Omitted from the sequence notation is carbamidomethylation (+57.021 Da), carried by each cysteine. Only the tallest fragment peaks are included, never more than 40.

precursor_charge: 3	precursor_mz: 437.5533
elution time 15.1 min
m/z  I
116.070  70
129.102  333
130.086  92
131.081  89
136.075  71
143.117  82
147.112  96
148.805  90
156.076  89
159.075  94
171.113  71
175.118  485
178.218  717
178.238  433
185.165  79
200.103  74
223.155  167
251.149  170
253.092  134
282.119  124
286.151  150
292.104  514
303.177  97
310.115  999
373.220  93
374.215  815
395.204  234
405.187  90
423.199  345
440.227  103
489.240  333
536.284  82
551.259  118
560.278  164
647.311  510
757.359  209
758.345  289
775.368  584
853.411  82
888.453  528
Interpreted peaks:
175.118 y1 +R
303.177 y2 +Q
374.215 y3 +A
489.240 y4 +D
560.278 y5 +A
647.311 y6 +S
775.368 y7 +Q
888.453 y8 +L
171.113 b2 +IG
423.199 b4 +DH
536.284 b5 +L
286.151 y2-NH3
757.359 y7-H2O
758.345 y7-NH3
405.187 b4-H2O
143.117 a2
395.204 a4
131.081 internal SA-CO
159.075 internal SA
200.103 internal AQ
223.155 internal HL-CO
251.149 internal HL
253.092 internal DH
310.115 internal GDH
What it could be:
1) IGDHLQSADAQR: 99%
Monoisotopic mass: 1309.6375 Da
Matched intensity: 69%
Bond coverage: 9 of 11
Precursor neutral mass: 1309.638 Da
Residues whose order the peaks leave open: I1-G2, D3-H4

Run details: The material is from Arabidopsis thaliana. Co-immunoprecipitation of epitope-tagged ASF1 from young inflorescences; urea digestion with Lys-C and trypsin; C18 desalting; 140 min nano-LC gradient on an in-house ReproSil C18 column; Orbitrap Fusion/Lumos MS/MS. Sample details: strain: Col-0; method: IP-MS, 140 min gradient, Orbitrap. The digest was prepared with trypsin. Fragmentation: HCD.